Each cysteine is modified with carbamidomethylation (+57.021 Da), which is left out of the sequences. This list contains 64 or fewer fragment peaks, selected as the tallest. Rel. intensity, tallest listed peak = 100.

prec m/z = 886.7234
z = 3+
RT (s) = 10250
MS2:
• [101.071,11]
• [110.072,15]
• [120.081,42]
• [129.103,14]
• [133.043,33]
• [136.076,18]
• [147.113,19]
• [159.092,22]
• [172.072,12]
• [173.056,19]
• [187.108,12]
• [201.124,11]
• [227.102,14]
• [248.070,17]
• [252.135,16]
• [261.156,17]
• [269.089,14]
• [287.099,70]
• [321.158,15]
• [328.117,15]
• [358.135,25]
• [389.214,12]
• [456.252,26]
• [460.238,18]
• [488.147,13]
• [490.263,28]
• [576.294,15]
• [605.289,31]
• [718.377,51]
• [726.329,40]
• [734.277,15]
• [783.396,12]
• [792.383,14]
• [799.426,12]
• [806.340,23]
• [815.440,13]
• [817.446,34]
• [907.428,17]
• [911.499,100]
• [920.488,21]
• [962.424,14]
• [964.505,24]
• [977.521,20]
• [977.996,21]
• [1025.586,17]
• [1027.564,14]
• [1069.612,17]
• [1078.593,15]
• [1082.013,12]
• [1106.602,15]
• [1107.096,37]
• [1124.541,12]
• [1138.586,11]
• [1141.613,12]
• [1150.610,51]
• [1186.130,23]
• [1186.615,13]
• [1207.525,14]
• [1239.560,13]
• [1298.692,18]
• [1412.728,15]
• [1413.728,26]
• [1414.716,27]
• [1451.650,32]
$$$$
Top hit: SCPFNQSLLCPDDCFVLDTGAGGK, probability 99%
PTMs: only the fixed ones; Calculated mass: 2657.1560 Da; Explained intensity: 37%; Bonds covered: 13 of 23; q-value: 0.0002; Precursor neutral mass: 2657.148 Da; Residues whose order the peaks leave open: S1-C2, P3-L9, P11-D12, G20-A21
Fragment ions: 147.113 = y1, 261.156 = y3, 389.214 = y5, 490.263 = y6, 605.289 = y7, 718.377 = y8, 817.446 = y9, 964.505 = y10, 1124.541 = y11, 1239.560 = y12, 1451.650 = y14, 726.329 = y14++, 806.340 = y15++, 248.070 = b2, 1207.525 = b10, 129.103 = y1-H2O, 187.108 = y2-NH3, 799.426 = y9-H2O, 328.117 = int PDD, 488.147 = int CPDD, 101.071 = Imm-Q, 120.081 = Imm-F, 133.043 = Imm-C(cam)

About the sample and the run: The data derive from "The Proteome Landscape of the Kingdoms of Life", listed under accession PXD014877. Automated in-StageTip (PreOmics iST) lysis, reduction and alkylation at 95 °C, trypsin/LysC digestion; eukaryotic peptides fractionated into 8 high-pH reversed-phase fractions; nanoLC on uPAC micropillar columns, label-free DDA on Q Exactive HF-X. Recorded for this sample: organism: Gallus gallus; fraction: high-pH fraction 7. For digestion, trypsin was used. Note that fragmentation was by HCD.